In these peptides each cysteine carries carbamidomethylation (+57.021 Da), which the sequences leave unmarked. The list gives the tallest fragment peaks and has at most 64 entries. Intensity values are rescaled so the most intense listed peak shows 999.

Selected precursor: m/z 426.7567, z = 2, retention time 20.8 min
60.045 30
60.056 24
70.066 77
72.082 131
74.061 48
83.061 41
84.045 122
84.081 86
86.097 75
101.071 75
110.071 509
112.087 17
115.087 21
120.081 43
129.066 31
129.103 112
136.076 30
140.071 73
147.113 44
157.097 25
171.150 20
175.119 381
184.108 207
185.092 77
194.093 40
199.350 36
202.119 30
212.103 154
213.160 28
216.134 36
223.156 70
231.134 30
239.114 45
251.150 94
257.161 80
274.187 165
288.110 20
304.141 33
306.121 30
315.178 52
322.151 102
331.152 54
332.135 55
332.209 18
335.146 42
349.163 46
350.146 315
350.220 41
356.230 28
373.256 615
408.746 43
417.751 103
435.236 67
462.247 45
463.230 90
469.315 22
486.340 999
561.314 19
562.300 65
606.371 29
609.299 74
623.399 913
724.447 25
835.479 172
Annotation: 486.340: y4; 623.399: y5; 373.256: y3; 110.071: imm(H); 175.119: y1; 350.146: b3-NH3; 274.187: y2; 212.103: b2-H2O; 72.082: imm(V); 84.045: imm(Q-NH3); 417.751: precursor-H2O++; 251.150: internal HL; 463.230: b4-NH3; 257.161: y2-NH3; 86.097: imm(L/I); 101.071: a1; 223.156: internal HL-CO; 562.300: b5-NH3; 74.061: imm(T); 349.163: b3-H2O; 239.114: internal TH; 462.247: b4-H2O; 350.220: internal HLV; 202.119: a2; 606.371: y5-NH3; 213.160: internal LV; 356.230: y3-NH3; 724.447: y6; 469.315: y4-NH3; 561.314: b5-H2O; 112.087: imm(R-NH3)
Candidate peptides:
#1 QTHLVVR | 99%
Calculated monoisotopic mass: 851.4977 Da | Explained intensity: 75% | Bonds covered: 6 of 6 | Precursor neutral mass: 851.499 Da

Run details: The specimen is from Schistosoma mansoni. The protease used was trypsin.